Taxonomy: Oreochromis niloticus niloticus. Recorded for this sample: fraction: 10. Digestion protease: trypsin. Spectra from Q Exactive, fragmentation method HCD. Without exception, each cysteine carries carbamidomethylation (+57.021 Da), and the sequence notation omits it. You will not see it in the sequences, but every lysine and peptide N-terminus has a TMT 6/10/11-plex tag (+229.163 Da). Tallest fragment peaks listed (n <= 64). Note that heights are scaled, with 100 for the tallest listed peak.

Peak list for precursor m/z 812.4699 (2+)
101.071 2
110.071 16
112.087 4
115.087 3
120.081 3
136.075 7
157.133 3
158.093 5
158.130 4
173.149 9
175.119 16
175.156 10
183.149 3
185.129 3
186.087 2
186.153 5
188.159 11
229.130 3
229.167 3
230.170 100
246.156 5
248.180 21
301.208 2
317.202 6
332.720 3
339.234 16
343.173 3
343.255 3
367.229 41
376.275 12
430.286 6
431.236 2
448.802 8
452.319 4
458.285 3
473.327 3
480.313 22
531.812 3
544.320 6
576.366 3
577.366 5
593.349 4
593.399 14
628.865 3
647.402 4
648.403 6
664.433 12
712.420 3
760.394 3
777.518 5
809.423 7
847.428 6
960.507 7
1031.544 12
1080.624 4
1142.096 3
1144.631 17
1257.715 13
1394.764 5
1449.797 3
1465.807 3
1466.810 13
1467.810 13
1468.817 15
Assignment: HLLALSSELANAR (high, 99%)
Theoretical neutral mass: 1622.9307 Da
Explained intensity: 61%
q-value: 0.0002
Protein: Moesin a (MSN, A0A669F777)
Protein's organism: Oreochromis niloticus
Neutral mass: 1622.925 Da
Peak annotations:
110.071: imm. H
112.087: imm. R-NH3
157.133: int(LA-CO)
158.093: y1-NH3
175.119: y1
185.129: int(LA)
186.087: int(AN)
229.130: y2-NH3
230.170: whole tag
246.156: y2
339.234: a1
343.173: y3-NH3
367.229: b1
431.236: y4
452.319: a2
480.313: b2
531.812: b8-H2O++
544.320: y5
593.399: b3
664.433: b4
760.394: y7
777.518: b5
847.428: y8
960.507: y9
1031.544: y10
1080.624: b8
1144.631: y11
1257.715: y12